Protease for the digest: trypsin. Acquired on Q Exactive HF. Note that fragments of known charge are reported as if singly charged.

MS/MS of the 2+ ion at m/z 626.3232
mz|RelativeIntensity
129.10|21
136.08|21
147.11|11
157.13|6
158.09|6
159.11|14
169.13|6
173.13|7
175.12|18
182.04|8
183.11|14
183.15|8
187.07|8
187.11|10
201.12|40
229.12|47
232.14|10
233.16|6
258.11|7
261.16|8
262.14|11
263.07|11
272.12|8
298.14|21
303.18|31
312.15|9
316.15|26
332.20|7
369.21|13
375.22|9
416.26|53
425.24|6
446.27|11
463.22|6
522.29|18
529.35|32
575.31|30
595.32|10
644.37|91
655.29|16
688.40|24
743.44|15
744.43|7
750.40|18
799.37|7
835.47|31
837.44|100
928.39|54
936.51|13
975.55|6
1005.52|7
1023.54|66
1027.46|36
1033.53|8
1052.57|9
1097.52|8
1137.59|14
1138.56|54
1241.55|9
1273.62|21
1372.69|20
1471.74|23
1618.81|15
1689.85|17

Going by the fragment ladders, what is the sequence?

The 2+ precursor ion, m/z 626.3232, has neutral mass 1250.632 Da.

Start at 19.018 (water plus a proton) and follow the y series from the C-terminus:
y1 147.11: +128.09 = K
y2 262.14: +115.03 = D
y3 375.22: +113.08 = L/I
y4 522.29: +147.07 = F
y6 750.40: +228.11 = a gap, perhaps D + L/I, or E + V, or M + P
y7 837.44: +87.04 = S
y8 936.51: +99.07 = V
y9 1023.54: +87.03 = S
y10 1138.56: +115.02 = D
From: last y ion; to: whole peptide (MH+); difference: 113.08 = L/I

b ladder from the N-terminus, baseline proton = 1.007:
b2 229.12: +228.11 = a gap, perhaps D + L/I, or E + V, or M + P
b3 316.15: +87.03 = S

Partial sequence: LDSVS[228.11 Da]FLDK. L = Leu or Ile.

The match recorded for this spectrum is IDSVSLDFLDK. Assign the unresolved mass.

Gap 228.11 -> LD (228.111)
Its calculated mass is 1250.639 Da, and the precursor gives 1250.632.

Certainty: 90%
Annotation: 147.11: y1, 262.14: y2, 375.22: y3, 522.29: y4, 750.40: y6, 837.44: y7, 936.51: y8, 1023.54: y9, 1138.56: y10, 229.12: b2, 316.15: b3, 129.10: y1-H2O, 1005.52: y9-H2O, 298.14: b3-H2O, 201.12: a2, 463.22: int(SLDF)